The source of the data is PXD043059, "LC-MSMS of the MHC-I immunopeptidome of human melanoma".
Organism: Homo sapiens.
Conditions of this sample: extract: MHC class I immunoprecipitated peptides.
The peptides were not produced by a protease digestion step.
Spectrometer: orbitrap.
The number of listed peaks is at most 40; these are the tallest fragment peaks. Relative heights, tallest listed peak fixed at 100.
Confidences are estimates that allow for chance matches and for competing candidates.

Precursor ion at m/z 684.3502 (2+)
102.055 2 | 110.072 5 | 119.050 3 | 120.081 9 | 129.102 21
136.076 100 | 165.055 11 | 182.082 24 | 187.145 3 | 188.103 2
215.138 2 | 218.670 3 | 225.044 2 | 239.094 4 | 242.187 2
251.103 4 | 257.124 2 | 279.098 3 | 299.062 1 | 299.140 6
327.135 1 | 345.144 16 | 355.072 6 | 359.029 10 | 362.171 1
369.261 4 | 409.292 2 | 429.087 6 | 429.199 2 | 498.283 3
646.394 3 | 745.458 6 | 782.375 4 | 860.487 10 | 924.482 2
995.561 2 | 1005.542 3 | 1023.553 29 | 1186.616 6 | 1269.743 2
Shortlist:
- KLKEFVDYYY	99%
Mods: none
Molecular formula: C68H94N12O18
Error: +3.6 ppm
Intensity explained: 68%
Cleavages seen: 6 of 9
Protein match: Lysine-specific demethylase PHF2 (PHF2, O75151)
Taxon: Homo sapiens
Stretches of unproven order: K1-L2, K3-F5
Fragment ions:
* 102.055 = Imm-E
* 120.081 = Imm-F
* 136.076 = Imm-Y
* 182.082 = y1+
* 242.187 = b2+
* 251.103 = int DY-CO
* 279.098 = int DY
* 327.135 = y2-H2O+
* 345.144 = y2+
* 362.171 = int FVD
* 646.394 = b5+
* 745.458 = b6+
* 860.487 = b7+
* 995.561 = a8+
* 1005.542 = b8-H2O+
* 1023.553 = b8+
* 1186.616 = b9+